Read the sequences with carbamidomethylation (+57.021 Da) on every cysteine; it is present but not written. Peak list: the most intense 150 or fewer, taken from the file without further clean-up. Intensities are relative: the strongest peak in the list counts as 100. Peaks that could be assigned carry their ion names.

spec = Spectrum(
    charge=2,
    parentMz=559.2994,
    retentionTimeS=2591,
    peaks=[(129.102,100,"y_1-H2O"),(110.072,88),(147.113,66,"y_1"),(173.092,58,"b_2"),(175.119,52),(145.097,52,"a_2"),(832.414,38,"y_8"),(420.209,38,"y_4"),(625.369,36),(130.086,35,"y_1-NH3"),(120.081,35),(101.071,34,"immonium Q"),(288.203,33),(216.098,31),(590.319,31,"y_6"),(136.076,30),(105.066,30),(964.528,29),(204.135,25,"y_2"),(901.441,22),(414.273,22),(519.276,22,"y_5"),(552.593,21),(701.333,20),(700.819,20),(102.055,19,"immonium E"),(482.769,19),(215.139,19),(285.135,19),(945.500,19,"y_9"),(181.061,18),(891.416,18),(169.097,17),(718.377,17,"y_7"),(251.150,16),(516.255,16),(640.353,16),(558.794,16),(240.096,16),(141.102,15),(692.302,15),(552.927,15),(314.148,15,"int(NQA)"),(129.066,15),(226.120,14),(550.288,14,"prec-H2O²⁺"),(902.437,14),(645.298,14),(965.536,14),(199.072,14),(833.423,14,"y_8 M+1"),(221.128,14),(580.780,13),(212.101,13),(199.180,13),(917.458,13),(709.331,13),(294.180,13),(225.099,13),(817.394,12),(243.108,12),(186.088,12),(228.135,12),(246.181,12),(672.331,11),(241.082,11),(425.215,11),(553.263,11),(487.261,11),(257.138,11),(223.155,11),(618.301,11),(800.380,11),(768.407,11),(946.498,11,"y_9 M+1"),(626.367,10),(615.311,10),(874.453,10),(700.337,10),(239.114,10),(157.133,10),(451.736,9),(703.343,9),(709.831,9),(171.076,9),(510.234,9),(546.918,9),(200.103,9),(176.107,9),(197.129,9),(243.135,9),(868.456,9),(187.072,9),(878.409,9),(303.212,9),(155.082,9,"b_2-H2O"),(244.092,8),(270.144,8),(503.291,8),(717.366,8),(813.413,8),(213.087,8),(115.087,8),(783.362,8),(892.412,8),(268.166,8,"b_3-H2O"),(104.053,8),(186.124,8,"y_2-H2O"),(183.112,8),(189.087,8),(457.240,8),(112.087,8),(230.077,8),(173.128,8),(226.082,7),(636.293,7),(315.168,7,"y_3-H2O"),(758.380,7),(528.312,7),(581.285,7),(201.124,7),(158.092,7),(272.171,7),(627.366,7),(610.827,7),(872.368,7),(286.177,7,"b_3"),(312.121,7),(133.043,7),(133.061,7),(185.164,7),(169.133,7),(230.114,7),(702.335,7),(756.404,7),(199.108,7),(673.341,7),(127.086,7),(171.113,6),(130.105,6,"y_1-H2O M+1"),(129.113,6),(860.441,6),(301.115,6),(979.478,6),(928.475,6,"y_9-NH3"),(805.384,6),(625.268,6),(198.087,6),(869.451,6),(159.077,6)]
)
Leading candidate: TALNQAVSEGK
Match confidence: 0.90
Formula: C46H80N14O18
Calculated monoisotopic mass: 1116.5775 Da
Share of listed intensity explained: 29%
Precursor neutral mass: 1116.584 Da
Specificity: one end was not made by the enzyme

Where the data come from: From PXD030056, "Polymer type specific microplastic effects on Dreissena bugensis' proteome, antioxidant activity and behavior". The sample was prepared from Dreissena rostriformis bugensis. Recorded for this sample: material: digestive gland. Protease: trypsin. MS instrument: Q Exactive HF-X.